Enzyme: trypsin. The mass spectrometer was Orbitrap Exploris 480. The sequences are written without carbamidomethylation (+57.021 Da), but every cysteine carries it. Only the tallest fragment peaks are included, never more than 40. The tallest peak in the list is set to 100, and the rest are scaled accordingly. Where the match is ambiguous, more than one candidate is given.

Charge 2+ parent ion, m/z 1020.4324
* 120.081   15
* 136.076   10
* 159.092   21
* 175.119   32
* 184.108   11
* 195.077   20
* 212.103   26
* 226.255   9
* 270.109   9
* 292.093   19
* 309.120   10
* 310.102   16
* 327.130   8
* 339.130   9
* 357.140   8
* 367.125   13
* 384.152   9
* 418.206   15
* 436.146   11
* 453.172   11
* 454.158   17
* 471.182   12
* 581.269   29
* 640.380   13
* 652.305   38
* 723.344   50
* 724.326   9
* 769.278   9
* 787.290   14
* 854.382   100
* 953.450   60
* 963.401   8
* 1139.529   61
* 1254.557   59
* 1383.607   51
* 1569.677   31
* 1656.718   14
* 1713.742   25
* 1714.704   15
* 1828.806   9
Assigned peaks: {"y1": 175.119, "y3": 418.206, "y4": 581.269, "y5": 652.305, "y6": 723.344, "y7": 854.382, "y8": 953.450, "y9": 1139.529, "y10": 1254.557, "y11": 1383.607, "y12": 1569.677, "y13": 1656.718, "y14": 1713.742, "y16^2+": 963.401, "b2": 212.103, "b3": 327.130, "b4": 384.152, "b5": 471.182, "b2-NH3": 195.077, "b3-H2O": 309.120, "b3-NH3": 310.102, "b4-NH3": 367.125, "b5-H2O": 453.172, "b5-NH3": 454.158, "b7-NH3": 769.278, "a2": 184.108, "internal PDG": 270.109, "internal PDGS": 357.140, "imm Y": 136.076, "imm W": 159.092}
Peptide call: NPDGSWEDWVMAAYQDR, secure
Elemental formula: C89H122N24O30S | Calculated mass: 2038.8479 Da | Explained intensity: 86% | Neutral mass: 2038.850 Da | Order taken from the database: Q15-D16